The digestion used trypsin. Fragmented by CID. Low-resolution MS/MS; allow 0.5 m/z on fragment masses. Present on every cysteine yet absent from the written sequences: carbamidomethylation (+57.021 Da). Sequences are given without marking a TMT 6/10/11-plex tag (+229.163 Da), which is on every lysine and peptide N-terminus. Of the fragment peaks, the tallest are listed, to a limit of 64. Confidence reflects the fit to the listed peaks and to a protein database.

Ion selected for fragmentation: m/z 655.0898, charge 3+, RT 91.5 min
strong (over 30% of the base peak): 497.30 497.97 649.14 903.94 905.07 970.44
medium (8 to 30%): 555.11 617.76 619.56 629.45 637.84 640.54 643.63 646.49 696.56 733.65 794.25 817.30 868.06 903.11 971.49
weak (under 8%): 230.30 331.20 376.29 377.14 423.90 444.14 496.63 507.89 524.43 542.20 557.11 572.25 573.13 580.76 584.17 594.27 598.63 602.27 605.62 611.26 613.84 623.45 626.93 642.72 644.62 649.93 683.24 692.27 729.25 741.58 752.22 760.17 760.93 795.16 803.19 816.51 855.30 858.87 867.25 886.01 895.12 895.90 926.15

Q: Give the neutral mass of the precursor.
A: 1962.248 Da, from (m/z − 1.00728) × 3.

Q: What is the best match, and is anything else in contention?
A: TIQGLIDFIKK
Match confidence: 0.99

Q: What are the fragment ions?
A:
376.29,y1
733.65,y2
497.30,y4^2
555.11,y5^2
696.56,y8^2
817.30,y10^2
331.20,b1
572.25,b3
629.45,b4
970.44,b7
649.14,p-18^3
971.49,b7 iso1

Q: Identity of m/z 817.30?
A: m/z 817.30, ion y10^2, the last 10 residues (IQGLIDFIKK), charge 2+.

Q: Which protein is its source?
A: Ubiquitin-like protein ATG12 (Atg12, Q9CQY1), residues 81 to 91.

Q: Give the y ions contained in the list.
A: y1, y2, y4, y5, y8 and y10.

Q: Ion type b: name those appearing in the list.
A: b1, b3, b4 and b7.